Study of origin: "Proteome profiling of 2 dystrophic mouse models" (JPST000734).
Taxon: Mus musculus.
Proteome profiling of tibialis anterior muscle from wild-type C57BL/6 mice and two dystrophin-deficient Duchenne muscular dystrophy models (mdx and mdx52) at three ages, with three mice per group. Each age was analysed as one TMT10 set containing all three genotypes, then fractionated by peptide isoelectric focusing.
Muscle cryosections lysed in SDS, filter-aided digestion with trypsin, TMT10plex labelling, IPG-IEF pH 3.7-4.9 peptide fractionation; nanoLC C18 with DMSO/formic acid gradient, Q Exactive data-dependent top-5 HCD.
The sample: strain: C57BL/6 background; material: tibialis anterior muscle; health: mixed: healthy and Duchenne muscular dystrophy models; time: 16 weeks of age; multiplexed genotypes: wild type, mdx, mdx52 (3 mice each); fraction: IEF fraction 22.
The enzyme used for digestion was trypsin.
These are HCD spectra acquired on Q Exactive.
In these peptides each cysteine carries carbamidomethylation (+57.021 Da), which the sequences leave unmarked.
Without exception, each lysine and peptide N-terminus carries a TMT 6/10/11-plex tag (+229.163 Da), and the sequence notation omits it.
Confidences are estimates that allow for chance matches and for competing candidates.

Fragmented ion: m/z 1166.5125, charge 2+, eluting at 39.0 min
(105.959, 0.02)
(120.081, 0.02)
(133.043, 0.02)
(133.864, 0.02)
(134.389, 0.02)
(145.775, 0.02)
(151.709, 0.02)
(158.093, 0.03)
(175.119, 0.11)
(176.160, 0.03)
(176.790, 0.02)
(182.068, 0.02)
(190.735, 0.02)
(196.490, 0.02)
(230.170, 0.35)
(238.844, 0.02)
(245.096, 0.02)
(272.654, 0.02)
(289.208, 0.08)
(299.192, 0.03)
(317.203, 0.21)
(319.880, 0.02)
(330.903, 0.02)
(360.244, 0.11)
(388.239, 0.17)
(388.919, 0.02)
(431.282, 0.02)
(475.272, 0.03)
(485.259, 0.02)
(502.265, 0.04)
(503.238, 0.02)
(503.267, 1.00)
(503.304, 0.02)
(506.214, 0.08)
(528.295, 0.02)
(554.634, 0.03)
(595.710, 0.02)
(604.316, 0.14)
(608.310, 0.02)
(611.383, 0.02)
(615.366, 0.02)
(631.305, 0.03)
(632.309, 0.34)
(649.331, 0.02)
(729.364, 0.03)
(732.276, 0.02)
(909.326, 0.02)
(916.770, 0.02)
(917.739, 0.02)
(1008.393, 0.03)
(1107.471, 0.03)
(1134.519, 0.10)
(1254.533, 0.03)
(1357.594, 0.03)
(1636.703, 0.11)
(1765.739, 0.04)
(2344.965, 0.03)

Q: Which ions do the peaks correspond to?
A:
175.12 y1 +R
506.21 y4 +CGN
909.33 y7 +CNE
1008.39 y8 +V
1107.47 y9 +V
1254.53 y10 +F
317.20 b1 +S
388.24 b2 +A
503.27 b3 +D
632.31 b4 +E
729.36 b5 +P
158.09 y1-NH3
732.28 y6-NH3
485.26 b3-H2O
289.21 a1
360.24 a2
475.27 a3
604.32 a4
1134.52 prec-CH4SO++
245.10 PM(ox) internal
120.08 immonium F
133.04 immonium C(cam)
230.17 whole tag

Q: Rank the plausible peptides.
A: SADEPM(ox)TTFVVCNECGNR [high]

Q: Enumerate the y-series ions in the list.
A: y1, y4, y7, y8, y9 and y10.

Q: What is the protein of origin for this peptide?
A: Transcription elongation factor A protein 1 (Tcea1, P10711), residues 280 to 297.